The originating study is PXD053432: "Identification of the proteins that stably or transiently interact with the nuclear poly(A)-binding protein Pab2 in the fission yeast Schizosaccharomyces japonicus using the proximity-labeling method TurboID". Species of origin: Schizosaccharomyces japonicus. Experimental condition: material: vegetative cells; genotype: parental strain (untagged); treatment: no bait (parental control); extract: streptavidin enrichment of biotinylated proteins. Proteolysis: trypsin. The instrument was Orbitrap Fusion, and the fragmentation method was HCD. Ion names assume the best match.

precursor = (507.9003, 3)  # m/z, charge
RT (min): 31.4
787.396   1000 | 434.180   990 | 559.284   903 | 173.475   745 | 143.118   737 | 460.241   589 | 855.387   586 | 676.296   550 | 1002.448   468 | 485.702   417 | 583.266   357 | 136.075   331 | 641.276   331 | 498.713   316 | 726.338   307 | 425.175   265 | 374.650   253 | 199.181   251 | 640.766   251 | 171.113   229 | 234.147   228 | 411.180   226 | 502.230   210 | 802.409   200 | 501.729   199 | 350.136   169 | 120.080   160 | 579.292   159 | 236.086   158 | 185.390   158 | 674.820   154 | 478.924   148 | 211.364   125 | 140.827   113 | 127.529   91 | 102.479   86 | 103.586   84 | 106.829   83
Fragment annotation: 234.147 y2 +SK, 460.241 y4 +PE, 726.338 y6 +EH, 855.387 y7 +E, 1002.448 y8 +F, 501.729 y8²⁺, 583.266 y9²⁺ +Y, 640.766 y10²⁺ +D, 676.296 y11²⁺ +A, 171.113 b2 +AV, 579.292 y5-H2O, 143.118 a2, 502.230 p-NH3³⁺, 350.136 int ADY, 120.080 imm F, 136.075 imm Y
Top candidate: AVADYFEEHPESK
Match confidence: 99%
Molecular formula: C68H96N16O24
Calculated mass: 1520.6783 Da
Precursor error: +0.5 ppm
Cleavages seen: 8 of 12
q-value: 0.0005
Species: Schizosaccharomyces japonicus
Measured neutral mass: 1520.679 Da
Residues the ladder does not order: A1-V2, E8-H9, P10-E11, S12-K13